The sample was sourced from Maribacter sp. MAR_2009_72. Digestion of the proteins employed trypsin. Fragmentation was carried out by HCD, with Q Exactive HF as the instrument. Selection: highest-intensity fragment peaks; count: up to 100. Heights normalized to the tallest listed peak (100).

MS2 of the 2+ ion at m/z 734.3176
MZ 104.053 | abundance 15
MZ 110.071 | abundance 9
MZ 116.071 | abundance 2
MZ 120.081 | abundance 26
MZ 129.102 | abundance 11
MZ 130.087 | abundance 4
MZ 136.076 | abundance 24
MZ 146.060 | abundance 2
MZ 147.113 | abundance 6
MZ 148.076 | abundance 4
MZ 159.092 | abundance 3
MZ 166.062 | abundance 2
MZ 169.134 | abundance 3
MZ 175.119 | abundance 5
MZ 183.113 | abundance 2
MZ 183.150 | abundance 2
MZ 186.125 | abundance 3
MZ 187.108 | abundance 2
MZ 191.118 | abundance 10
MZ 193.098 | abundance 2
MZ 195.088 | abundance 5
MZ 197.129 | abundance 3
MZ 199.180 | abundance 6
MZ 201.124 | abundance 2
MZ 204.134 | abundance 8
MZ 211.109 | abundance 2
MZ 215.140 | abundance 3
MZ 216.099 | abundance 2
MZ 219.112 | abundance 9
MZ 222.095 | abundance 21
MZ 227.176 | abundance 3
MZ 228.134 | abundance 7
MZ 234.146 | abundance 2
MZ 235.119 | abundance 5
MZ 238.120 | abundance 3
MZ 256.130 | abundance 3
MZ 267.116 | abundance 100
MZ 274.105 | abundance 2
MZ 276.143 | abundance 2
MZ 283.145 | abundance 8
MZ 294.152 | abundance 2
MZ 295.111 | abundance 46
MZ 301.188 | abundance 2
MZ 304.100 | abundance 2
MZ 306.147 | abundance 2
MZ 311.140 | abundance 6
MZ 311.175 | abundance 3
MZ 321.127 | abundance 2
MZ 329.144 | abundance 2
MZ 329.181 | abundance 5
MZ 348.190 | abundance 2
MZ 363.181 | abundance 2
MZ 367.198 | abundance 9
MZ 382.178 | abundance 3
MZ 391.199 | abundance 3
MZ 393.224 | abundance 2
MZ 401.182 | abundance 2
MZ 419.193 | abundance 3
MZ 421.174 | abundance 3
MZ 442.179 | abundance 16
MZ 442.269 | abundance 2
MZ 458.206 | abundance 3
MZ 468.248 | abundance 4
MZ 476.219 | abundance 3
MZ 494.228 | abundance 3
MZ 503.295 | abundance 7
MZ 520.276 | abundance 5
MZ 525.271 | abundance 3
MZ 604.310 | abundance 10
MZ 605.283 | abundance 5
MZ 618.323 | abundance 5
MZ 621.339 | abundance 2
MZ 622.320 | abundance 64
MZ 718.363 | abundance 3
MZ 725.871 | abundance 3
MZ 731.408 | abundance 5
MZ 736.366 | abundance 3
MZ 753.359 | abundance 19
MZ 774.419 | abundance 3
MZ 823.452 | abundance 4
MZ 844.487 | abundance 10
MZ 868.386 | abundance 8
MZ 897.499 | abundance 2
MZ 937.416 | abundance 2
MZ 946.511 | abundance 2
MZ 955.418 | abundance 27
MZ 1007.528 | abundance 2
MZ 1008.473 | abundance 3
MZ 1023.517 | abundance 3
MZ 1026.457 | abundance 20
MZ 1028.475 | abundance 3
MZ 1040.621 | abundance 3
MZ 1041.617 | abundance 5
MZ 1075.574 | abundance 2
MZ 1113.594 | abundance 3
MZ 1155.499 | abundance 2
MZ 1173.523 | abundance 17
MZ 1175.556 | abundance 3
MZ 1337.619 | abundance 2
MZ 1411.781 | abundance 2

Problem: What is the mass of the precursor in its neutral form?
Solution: Mass (neutral) 1466.621 Da, computed as (m/z − 1.00728) × 2.

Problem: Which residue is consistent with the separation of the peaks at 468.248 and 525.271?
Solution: The distance between the peaks is 57.023, which fits the residue mass of glycine (G), 57.021.

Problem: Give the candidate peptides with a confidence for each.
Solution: MYFASDMPGTYGK (0.99)

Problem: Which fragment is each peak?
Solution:
104.05 → immonium M
120.08 → immonium F
129.10 → y1-18
130.09 → y1-17
136.08 → immonium Y
147.11 → y1
186.13 → y2-18
187.11 → y2-17
191.12 → int. FA-28
204.13 → y2
219.11 → int. FA
238.12 → int. PGT-18
256.13 → int. PGT
267.12 → a2
274.11 → int. ASD
283.15 → int. YF-28
295.11 → b2
306.15 → int. FAS
311.14 → int. YF
367.20 → y3
382.18 → int. YFA
419.19 → int. PGTY
421.17 → int. FASD
442.18 → b3
468.25 → y4
525.27 → y5
604.31 → y6-18
622.32 → y6
753.36 → y7
868.39 → y8
937.42 → y9-18
955.42 → y9
1026.46 → y10
1173.52 → y11

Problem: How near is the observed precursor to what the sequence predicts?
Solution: Theory gives m/z 734.3178; the error is then -0.3 ppm.